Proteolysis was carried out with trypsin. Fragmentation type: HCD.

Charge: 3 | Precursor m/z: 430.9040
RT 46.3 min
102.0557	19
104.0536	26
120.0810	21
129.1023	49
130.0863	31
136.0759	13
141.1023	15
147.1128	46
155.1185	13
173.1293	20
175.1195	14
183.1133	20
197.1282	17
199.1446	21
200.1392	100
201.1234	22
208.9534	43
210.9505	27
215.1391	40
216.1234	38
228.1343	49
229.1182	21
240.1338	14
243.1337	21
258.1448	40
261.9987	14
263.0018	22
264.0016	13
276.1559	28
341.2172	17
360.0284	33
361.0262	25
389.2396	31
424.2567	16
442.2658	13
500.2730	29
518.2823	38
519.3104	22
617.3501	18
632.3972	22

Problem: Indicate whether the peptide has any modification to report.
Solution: No modifications to list.

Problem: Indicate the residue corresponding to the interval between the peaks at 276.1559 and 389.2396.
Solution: The residue mass of leucine or isoleucine (L/I) is 113.0841, which matches the gap of 113.0837.

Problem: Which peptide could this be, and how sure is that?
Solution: NILTMTVELEK, confident

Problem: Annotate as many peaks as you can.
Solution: {"102.0557": "E immonium", "104.0536": "M immonium", "129.1023": "y1-H2O", "130.0863": "y1-NH3", "147.1128": "y1", "173.1293": "internal TV-CO", "183.1133": "internal TV-H2O", "197.1282": "internal LT-H2O", "200.1392": "a2", "201.1234": "internal TV", "215.1391": "internal LT", "228.1343": "b2", "229.1182": "internal VE", "243.1337": "internal EL", "258.1448": "y2-H2O", "276.1559": "y2", "341.2172": "b3", "389.2396": "y3", "424.2567": "b4-H2O", "442.2658": "b4", "500.2730": "y4-H2O", "518.2823": "y4", "617.3501": "y5"}

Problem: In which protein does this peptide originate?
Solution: Leucine-rich repeat-containing protein 37B (LRRC37B, Q96QE4), residues 697 to 707.

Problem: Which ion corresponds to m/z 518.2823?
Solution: The peak at m/z 518.2823 belongs to y4, i.e. the last 4 residues (ELEK), charge 1+.

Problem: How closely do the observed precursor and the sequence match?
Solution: From the calculated m/z, 430.9040, an error of +0.1 ppm follows.